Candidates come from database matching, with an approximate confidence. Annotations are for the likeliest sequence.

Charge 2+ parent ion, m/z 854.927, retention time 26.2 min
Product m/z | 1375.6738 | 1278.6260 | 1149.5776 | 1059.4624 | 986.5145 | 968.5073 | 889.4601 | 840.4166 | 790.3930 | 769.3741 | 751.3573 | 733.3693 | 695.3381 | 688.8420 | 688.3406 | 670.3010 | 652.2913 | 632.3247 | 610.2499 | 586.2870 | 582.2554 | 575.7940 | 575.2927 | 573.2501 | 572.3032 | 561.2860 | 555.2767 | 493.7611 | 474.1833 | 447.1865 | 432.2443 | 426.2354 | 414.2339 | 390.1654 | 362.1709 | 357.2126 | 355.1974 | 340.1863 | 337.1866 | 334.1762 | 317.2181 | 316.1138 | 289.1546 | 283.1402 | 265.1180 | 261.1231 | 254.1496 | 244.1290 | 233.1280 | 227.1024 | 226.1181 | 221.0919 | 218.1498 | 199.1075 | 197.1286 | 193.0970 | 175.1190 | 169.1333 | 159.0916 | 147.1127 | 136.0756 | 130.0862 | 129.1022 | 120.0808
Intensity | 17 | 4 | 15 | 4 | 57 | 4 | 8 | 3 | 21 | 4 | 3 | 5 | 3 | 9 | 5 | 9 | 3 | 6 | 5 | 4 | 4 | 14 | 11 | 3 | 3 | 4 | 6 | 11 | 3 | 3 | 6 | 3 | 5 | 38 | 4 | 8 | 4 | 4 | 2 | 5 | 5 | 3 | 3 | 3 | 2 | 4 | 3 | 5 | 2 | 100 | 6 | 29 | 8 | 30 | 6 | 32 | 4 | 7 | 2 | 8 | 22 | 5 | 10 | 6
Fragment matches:
ion	m/z
int PE	227.1024
y10+	986.5145
int PEY	390.1654
a2+	193.0970
int PE-CO	199.1075
b2+	221.0919
immonium Y	136.0756
y8+	790.3930
y13+	1375.6738
y11+	1149.5776
y11++ isotope	575.7940
y10++	493.7611
y11++	575.2927
y1-H2O+	129.1022
y1+	147.1127
y9+	889.4601
y2+	218.1498
int PV-CO	169.1333
y6+	632.3247
int PV	197.1286
y4+	432.2443
int PVGTAE	555.2767
y13++	688.3406
y7+	733.3693
y3+	317.2181
y4-H2O+	414.2339
b3+	334.1762
y1-NH3+	130.0862
int YP	261.1231
int IPE	340.1863
y12+	1278.6260
y5+	561.2860
y10-H2O+	968.5073
int PVGT	355.1974
int PEYPV	586.2870
int AED	316.1138
int PVGTA	426.2354
int PVG	254.1496
int YP-CO	233.1280
Ranking:
  GYIPEYPVGTAEDVAK (prob. 99%)
Calculated mass: 1707.8356 Da
Cleavages seen: 14 of 15
Observed mass: 1707.839 Da
Order not fixed by the main ion series: G1-Y2

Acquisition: Digestion: trypsin. The spectra come from Q Exactive, and fragmentation was by HCD.